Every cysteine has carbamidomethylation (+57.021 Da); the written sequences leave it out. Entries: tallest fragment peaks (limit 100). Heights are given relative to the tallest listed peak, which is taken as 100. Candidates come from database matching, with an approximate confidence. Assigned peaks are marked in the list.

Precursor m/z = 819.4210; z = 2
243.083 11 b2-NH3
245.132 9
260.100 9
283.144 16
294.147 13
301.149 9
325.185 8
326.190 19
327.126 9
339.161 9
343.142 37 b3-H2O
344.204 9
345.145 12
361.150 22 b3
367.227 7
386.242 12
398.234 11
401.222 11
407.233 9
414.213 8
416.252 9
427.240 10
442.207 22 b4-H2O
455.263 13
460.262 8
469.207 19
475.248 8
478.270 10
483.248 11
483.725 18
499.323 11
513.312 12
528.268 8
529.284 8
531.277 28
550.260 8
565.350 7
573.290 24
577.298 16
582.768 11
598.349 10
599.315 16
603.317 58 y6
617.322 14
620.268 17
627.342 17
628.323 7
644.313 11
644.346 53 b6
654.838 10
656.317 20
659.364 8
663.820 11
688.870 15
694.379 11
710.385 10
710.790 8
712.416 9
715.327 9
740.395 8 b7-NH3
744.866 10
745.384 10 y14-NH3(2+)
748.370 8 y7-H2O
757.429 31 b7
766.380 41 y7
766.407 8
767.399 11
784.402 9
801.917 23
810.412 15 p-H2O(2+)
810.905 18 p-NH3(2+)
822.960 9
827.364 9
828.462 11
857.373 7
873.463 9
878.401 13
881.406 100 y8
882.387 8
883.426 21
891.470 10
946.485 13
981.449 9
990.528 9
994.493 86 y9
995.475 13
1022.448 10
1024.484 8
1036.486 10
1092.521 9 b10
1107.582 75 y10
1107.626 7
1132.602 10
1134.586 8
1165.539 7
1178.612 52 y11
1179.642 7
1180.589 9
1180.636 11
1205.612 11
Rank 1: MQTVALIDYGSGNLR 99%
PTMs: none
Formula: C70H116N20O23S
Error: +1.9 ppm
From protein: Imidazole glycerol phosphate synthase subunit HisH (hisH, Q9A231)
Location: 1-15
Precursor neutral mass: 1636.827 Da
Residues whose order the peaks leave open: M1-T3, S11-R15

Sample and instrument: Taxonomy: Caulobacter vibrioides NA1000. Recorded for this sample: strain: NA1000; medium: PYE. Proteins were subjected to digestion with trypsin. Acquisition instrument: timsTOF Pro.